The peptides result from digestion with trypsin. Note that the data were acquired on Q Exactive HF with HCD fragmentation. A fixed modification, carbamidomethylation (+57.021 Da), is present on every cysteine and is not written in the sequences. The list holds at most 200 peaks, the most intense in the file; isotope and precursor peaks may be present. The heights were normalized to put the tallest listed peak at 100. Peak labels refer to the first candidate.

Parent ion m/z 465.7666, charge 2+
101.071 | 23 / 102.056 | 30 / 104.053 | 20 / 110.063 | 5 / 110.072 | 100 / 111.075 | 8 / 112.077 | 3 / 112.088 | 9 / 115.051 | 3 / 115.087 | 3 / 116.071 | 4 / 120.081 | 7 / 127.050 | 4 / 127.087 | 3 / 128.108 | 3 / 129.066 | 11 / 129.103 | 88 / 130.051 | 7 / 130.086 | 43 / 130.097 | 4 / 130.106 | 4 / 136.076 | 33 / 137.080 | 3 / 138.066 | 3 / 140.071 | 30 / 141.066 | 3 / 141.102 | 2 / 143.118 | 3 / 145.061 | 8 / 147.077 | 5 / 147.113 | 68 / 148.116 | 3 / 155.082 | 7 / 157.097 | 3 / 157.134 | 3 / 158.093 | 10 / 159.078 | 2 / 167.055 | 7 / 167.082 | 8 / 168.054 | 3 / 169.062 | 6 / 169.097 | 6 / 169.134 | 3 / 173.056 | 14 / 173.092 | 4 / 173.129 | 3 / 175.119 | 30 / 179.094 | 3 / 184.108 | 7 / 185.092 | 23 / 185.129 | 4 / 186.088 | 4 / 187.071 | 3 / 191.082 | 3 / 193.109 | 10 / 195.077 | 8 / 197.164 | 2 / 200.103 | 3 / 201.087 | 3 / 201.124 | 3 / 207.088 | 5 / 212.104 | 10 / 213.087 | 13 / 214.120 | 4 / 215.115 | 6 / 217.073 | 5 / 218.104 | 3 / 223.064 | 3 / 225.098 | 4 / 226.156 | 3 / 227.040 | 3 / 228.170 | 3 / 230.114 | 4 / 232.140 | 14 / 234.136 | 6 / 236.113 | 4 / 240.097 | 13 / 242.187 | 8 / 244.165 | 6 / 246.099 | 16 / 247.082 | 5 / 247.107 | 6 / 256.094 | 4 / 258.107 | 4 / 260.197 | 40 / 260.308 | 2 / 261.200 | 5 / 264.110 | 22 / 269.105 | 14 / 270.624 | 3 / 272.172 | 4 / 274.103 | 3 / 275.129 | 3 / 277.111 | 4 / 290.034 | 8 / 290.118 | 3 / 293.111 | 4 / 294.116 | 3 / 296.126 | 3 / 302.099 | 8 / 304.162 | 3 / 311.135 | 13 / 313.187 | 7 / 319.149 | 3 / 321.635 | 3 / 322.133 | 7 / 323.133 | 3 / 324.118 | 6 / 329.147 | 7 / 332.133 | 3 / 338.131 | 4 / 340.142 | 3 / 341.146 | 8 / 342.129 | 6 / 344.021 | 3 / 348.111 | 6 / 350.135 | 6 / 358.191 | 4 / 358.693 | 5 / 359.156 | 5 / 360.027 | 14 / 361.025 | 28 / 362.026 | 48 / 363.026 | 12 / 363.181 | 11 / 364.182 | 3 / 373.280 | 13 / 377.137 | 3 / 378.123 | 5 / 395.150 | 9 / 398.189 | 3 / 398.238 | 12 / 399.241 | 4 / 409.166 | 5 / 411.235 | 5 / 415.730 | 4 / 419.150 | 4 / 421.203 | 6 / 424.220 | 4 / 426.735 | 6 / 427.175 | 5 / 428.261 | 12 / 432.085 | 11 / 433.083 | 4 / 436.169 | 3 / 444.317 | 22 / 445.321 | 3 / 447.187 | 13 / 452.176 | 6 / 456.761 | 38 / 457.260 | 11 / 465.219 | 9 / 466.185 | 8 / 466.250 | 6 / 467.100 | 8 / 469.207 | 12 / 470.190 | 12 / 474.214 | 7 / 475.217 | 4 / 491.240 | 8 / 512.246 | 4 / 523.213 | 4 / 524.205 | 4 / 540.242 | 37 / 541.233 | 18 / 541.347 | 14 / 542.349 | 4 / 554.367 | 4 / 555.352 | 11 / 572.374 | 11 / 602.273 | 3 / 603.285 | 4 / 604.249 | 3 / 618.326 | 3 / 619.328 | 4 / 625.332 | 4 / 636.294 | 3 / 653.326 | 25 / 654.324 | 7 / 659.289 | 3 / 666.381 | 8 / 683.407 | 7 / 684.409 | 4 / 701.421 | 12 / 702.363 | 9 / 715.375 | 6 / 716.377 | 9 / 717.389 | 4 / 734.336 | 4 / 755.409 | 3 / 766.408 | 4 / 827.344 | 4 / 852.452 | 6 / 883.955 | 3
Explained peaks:
  147.113 y1 +K
  260.197 y2 +L
  373.280 y3 +L
  444.317 y4 +A
  572.374 y5 +Q
  701.421 y6 +E
  230.114 b2 +QT
  359.156 b3 +E
  129.103 y1-H2O
  130.086 y1-NH3
  242.187 y2-H2O
  555.352 y5-NH3
  683.407 y6-H2O
  212.104 b2-H2O
  213.087 b2-NH3
  341.146 b3-H2O
  342.129 b3-NH3
  469.207 b4-H2O
  470.190 b4-NH3
  540.242 b5-H2O
  653.326 b6-H2O
  766.408 b7-H2O
  101.071 a1
  456.761 parent-H2O^2
  311.135 int. EQA-H2O
  313.187 int. QAL
  329.147 int. EQA
  102.056 imm(E)
  148.116 y1 iso1
  261.200 y2 iso1
  445.321 y4 iso1
  457.260 parent-H2O^2 iso1
  654.324 b6-H2O iso1
  684.409 y6-H2O iso1
Sequence: QTEQALLK 99%
Molecular formula: C40H71N11O14 | Calculated mass: 929.5182 Da | Error: +0.5 ppm | Intensity explained: 34% | Bond coverage: 6 of 7 | Order taken from the database: Q1-T2